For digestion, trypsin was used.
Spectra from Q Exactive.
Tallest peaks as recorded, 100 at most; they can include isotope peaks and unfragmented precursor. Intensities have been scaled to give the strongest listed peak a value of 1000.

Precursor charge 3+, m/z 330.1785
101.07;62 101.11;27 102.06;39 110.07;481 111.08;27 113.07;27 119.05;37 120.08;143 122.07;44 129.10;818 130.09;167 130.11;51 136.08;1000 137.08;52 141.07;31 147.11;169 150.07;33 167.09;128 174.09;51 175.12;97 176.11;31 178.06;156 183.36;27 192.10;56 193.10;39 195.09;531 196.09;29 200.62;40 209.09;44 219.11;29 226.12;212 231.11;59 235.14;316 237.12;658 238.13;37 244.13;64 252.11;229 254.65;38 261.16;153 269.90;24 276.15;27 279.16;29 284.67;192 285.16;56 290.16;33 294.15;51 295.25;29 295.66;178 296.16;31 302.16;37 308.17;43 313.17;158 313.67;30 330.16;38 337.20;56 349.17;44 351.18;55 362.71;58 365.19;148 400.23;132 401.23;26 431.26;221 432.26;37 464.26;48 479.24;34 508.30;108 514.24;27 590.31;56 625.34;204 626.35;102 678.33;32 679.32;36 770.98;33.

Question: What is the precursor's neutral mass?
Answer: M = (m/z − 1.00728) × 3 = 987.514 Da.

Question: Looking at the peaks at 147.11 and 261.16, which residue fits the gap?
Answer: Difference 114.05, in line with asparagine (N) (residue mass 114.04).

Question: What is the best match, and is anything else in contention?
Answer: {"TYVGHGINK": "99%"}

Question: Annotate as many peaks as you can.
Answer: {"101.11": "immonium K", "110.07": "immonium H", "111.08": "immonium H iso1", "129.10": "y1-H2O", "130.09": "y1-NH3", "130.11": "y1-H2O iso1", "136.08": "immonium Y", "137.08": "immonium Y iso1", "147.11": "y1", "167.09": "int. GH-CO", "195.09": "int. GH", "196.09": "int. GH iso1", "237.12": "a2", "238.13": "a2 iso1", "244.13": "y2-NH3", "252.11": "int. GHG", "261.16": "y2", "276.15": "y5-NH3 2+", "284.67": "y5 2+", "294.15": "int. VGH", "308.17": "int. HGI", "313.17": "y6 2+", "313.67": "y6 2+ iso1", "351.18": "int. VGHG", "362.71": "y7 2+", "365.19": "int. GHGI", "431.26": "y4", "432.26": "y4 iso1", "625.34": "y6", "626.35": "y6 iso1"}

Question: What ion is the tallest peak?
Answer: m/z 136.08 is labelled immonium Y, which refers to the immonium ion of tyrosine.

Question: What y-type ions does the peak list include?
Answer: y1, y2, y4, y5, y6 and y7.